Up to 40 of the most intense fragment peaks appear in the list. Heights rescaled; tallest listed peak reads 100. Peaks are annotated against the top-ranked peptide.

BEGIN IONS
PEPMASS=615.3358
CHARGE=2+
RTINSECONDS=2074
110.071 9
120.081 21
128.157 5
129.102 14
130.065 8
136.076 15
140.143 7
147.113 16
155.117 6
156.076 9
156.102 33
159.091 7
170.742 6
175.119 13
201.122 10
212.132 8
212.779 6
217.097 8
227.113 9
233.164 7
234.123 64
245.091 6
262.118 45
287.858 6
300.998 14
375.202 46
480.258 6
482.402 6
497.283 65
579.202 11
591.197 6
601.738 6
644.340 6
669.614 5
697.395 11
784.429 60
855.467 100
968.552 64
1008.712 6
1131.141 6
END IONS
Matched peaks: 175.119 [y1+ +R] | 497.283 [y4+ +PPQ] | 697.395 [y5+ +K[Lactyl]] | 784.429 [y6+ +S] | 855.467 [y7+ +A] | 968.552 [y8+ +L] | 262.118 [b2+ +NF] | 375.202 [b3+ +L] | 480.258 [y4-NH3+] | 245.091 [b2-NH3+] | 234.123 [a2+] | 120.081 [immonium F]
Match: NFLASK[Lactyl]PPQR
Chance of being right: 90%
Modified residues: lactylation on K6 | Formula: C55H88N16O16 | Monoisotopic mass: 1228.6564 Da | Share of listed intensity explained: 66%

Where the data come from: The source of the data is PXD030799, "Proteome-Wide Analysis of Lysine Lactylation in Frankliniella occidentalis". Sample organism: Frankliniella sp. BIOUG14947-G11. Experimental condition: material: whole insect; extract: anti-lactyllysine immunoaffinity enrichment. Peptides were produced with trypsin as the protease. MS2 spectra: HCD, acquired on Q Exactive HF.